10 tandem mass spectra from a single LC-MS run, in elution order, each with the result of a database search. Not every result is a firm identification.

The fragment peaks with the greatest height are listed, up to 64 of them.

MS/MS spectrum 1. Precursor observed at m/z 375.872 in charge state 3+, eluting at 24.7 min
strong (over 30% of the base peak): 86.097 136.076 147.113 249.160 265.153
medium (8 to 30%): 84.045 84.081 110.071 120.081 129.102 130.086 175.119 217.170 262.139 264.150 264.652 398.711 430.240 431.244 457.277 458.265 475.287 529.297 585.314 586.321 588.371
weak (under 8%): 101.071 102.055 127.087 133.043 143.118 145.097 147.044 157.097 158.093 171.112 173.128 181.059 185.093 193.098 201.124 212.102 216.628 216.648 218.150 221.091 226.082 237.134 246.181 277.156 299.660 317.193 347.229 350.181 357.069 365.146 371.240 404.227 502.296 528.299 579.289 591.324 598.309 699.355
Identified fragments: no ion series assigned
Top hit: not identified

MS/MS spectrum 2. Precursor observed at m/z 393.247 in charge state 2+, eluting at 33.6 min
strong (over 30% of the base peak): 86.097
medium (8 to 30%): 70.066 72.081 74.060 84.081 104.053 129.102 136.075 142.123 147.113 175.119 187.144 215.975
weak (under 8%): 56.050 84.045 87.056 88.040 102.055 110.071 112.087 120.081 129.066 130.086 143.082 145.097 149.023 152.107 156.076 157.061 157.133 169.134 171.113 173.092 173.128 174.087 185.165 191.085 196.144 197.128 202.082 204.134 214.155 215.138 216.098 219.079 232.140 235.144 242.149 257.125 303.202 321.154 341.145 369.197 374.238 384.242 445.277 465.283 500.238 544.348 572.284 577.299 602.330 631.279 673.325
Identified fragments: 147.113 -> y1+ +K | 204.134 -> y2+ +G | 303.202 -> y3+ +V | 374.238 -> y4+ +A | 445.277 -> y5+ +A | 544.348 -> y6+ +V | 242.149 -> b2+ +QL | 129.102 -> y1-H2O+ | 130.086 -> y1-NH3+ | 465.283 -> b5-H2O+ | 214.155 -> a2+ | 384.242 -> p-H2O++ | 72.081 -> immonium V | 84.045 -> immonium Q-NH3 | 84.081 -> immonium K-NH3 | 86.097 -> immonium L/I
Top hit: QLVAAVGK
Reliability: 90%
Other candidates: none
Calculated mass: 784.4807 Da
Order not fixed by the main ion series: Q1-L2

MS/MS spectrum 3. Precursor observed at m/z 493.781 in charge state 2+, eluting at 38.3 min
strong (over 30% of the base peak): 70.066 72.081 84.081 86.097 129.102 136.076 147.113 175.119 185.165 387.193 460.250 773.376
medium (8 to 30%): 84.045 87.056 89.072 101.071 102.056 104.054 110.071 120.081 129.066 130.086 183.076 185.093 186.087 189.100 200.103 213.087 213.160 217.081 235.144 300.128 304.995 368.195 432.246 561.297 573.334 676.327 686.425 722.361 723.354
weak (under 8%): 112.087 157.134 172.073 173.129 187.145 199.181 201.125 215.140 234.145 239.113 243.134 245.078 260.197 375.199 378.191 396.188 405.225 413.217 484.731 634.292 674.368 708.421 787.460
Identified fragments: 147.113 -> y1+ +K | 234.145 -> y2+ +S | 432.246 -> y4+ +PT | 561.297 -> y5+ +E | 674.368 -> y6+ +L | 787.460 -> y7+ +L | 200.103 -> b2+ +AQ | 129.102 -> y1-H2O+ | 130.086 -> y1-NH3+ | 183.076 -> b2-NH3+ | 70.066 -> immonium P | 84.045 -> immonium E-H2O | 84.081 -> immonium K-NH3 | 86.097 -> immonium L/I | 101.071 -> immonium Q | 102.056 -> immonium E
Top hit: AQLLEPTSK
Reliability: 90%
Other candidates: none
Calculated mass: 985.5444 Da
Order not fixed by the main ion series: A1-Q2, P6-T7

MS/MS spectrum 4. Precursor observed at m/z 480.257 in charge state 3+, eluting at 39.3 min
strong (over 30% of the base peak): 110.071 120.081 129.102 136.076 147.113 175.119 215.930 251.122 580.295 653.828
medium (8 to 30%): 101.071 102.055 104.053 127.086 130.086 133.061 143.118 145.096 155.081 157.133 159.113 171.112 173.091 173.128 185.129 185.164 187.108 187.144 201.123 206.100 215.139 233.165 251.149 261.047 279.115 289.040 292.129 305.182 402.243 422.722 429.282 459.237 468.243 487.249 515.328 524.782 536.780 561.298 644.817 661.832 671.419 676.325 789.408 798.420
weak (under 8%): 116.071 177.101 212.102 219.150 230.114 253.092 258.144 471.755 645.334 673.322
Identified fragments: 175.119 -> y1+ +R | 798.420 -> y7+ | 468.243 -> y8++ +H | 524.782 -> y9++ +I | 292.129 -> b3+ +SGF | 459.237 -> y8-H2O++ | 101.071 -> immonium Q | 110.071 -> immonium H | 120.081 -> immonium F
Top hit: SGFVIHSAIHQSR
Reliability: 90%
Other candidates: none
Calculated mass: 1437.7477 Da
Order not fixed by the main ion series: S1-F3, S7-S12

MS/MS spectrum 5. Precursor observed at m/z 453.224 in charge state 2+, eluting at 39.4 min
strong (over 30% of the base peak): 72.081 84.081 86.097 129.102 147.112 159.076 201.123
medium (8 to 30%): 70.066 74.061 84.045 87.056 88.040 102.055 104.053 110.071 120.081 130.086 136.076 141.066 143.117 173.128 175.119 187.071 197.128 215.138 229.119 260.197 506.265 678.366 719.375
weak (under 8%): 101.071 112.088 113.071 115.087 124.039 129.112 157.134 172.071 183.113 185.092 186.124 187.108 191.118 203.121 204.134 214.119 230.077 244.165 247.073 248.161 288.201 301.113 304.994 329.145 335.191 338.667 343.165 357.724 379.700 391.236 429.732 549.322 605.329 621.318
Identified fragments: 147.112 -> y1+ +K | 260.197 -> y2+ +L | 391.236 -> y3+ +M | 506.265 -> y4+ +D | 605.329 -> y5+ +V | 719.375 -> y6+ +N | 187.071 -> b2+ +GE | 301.113 -> b3+ +N | 129.102 -> y1-H2O+ | 130.086 -> y1-NH3+ | 159.076 -> a2+ | 329.145 -> int NVD | 72.081 -> immonium V | 84.045 -> immonium E-H2O | 84.081 -> immonium K-NH3 | 86.097 -> immonium L/I | 87.056 -> immonium N | 88.040 -> immonium D | 102.055 -> immonium E | 104.053 -> immonium M
Top hit: GENVDMLK
Reliability: 90%
Other candidates: none
Calculated mass: 904.4324 Da
Order not fixed by the main ion series: G1-E2

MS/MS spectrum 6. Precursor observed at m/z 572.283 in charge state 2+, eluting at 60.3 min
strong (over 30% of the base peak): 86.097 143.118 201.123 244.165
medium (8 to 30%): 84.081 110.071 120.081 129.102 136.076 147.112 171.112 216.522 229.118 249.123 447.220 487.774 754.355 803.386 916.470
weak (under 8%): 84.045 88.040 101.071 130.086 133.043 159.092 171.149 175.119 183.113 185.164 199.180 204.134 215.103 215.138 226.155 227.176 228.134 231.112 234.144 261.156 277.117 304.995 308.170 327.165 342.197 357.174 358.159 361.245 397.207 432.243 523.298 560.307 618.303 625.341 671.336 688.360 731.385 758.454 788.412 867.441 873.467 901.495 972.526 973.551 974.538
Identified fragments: 147.112 -> y1+ +K | 234.144 -> y2+ +S | 397.207 -> y3+ +Y | 754.355 -> y6+ +DEI | 867.441 -> y7+ +I | 277.117 -> b2+ +EF | 129.102 -> y1-H2O+ | 130.086 -> y1-NH3+ | 249.123 -> a2+ | 358.159 -> int IDE | 84.045 -> immonium E-H2O | 84.081 -> immonium K-NH3 | 86.097 -> immonium L/I | 88.040 -> immonium D | 120.081 -> immonium F | 136.076 -> immonium Y
Top hit: EFIDEIYSK
Reliability: 70%
Other candidates: none
Looks chimeric with: DLIDQLGEGGK, 2+, precursor 572.80. Ions: 204.134 -> y2+ | 229.118 -> b2+ | 261.156 -> y3+ | 447.220 -> y5+ | 688.360 -> y7+ | 803.386 -> y8+ | 916.470 -> y9+

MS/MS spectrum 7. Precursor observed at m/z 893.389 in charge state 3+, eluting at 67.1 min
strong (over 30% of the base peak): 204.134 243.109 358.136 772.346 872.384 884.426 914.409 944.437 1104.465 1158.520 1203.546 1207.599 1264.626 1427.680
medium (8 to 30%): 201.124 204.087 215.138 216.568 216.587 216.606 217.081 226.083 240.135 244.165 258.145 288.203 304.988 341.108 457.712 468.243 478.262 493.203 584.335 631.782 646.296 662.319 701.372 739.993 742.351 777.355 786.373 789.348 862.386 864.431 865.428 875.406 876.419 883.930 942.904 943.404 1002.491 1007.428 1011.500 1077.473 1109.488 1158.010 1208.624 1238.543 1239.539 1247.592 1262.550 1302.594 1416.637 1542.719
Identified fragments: 662.319 -> y5+ | 777.355 -> y6+ +D | 914.409 -> y7+ +H | 457.712 -> y7++ | 1077.473 -> y8+ +Y | 1262.550 -> y10+ +NA | 631.782 -> y10++ | 942.904 -> y15++ | 1109.488 -> y18++ +PHV | 1158.010 -> y19++ +P | 772.346 -> y19+++ | 217.081 -> b2+ +SE | 943.404 -> y15++ M+1 | 1158.520 -> y19++ M+1
Top hit: SEM[Oxidation]PPHVFSIC[Carbamidomethyl]DNAYHDMLQDR
Reliability: 90%
Other candidates: none
Calculated mass: 2677.1359 Da
Order not fixed by the main ion series: S1-E2, P5-V7, F8-D12, N13-A14, M18-R22

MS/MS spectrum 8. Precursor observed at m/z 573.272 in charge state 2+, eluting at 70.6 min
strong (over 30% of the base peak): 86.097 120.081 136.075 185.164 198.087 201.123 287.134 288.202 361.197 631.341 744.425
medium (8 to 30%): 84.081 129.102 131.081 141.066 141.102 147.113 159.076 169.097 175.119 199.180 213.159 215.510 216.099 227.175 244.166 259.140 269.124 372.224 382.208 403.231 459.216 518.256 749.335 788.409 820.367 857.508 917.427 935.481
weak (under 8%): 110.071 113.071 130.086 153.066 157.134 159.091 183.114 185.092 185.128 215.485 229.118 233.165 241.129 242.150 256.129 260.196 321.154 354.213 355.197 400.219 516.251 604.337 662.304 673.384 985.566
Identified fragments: 175.119 -> y1+ +R | 361.197 -> y2+ +W | 662.304 -> y4+ +WD | 749.335 -> y5+ +S | 820.367 -> y6+ +A | 917.427 -> y7+ +P | 459.216 -> y7++ | 229.118 -> b2+ +DL | 201.123 -> a2+ | 256.129 -> int PAS | 86.097 -> immonium L/I | 159.091 -> immonium W
Top hit: DLPASWDWR
Reliability: 95%
Other candidates: none
Calculated mass: 1144.5302 Da
Order not fixed by the main ion series: D1-L2, W6-D7

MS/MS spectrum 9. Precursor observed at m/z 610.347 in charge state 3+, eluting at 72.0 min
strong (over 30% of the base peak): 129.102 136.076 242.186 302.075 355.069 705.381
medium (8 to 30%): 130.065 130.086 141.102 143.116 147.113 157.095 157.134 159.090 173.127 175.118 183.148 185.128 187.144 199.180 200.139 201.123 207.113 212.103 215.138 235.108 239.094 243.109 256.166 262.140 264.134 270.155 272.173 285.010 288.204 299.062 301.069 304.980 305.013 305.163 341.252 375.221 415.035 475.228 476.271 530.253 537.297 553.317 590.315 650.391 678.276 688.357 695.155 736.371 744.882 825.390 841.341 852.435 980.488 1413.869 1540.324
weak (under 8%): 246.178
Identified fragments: 147.113 -> y1+ +K | 262.140 -> y2+ +D | 375.221 -> y3+ +L | 476.271 -> y4+ +T | 705.381 -> y6+ +TQ | 852.435 -> y7+ +F | 980.488 -> y8+ +Q | 744.882 -> y13++ | 242.186 -> b2+ +LK | 341.252 -> b3+ +V | 129.102 -> y1-H2O+ | 130.086 -> y1-NH3+ | 688.357 -> y6-NH3+ | 736.371 -> y13-NH3++
Top hit: LKVPPSINQFTQTLDK
Reliability: 98%
Other candidates: none
Calculated mass: 1828.0094 Da
Order not fixed by the main ion series: L1-K2, P4-N8, T11-Q12

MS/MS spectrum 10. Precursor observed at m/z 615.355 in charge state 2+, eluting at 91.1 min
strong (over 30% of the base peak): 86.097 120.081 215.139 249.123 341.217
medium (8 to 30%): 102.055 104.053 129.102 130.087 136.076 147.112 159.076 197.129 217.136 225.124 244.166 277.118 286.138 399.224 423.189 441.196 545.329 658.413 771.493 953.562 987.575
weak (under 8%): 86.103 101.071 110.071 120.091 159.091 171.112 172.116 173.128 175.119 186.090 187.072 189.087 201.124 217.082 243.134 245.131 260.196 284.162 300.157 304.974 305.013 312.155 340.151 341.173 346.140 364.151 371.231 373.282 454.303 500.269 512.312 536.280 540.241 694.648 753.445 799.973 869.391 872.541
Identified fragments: 147.112 -> y1+ +K | 260.196 -> y2+ +L | 373.282 -> y3+ +I | 545.329 -> y5+ +GD | 658.413 -> y6+ +L | 771.493 -> y7+ +L | 872.541 -> y8+ +T | 987.575 -> y9+ +D | 243.134 -> b2+ +EI | 129.102 -> y1-H2O+ | 130.087 -> y1-NH3+ | 225.124 -> b2-H2O+ | 340.151 -> b3-H2O+ | 441.196 -> b4-H2O+ | 102.055 -> a1+ | 215.139 -> a2+ | 286.138 -> int LGD | 399.224 -> int LLGD | 86.097 -> immonium L/I
Top hit: EIDTLLGDILK
Reliability: 99%
Other candidates: none
Calculated mass: 1228.6915 Da
Order not fixed by the main ion series: E1-I2, G7-D8

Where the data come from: Proteins were subjected to digestion with trypsin. Run on Q Exactive HF-X, fragmented with HCD.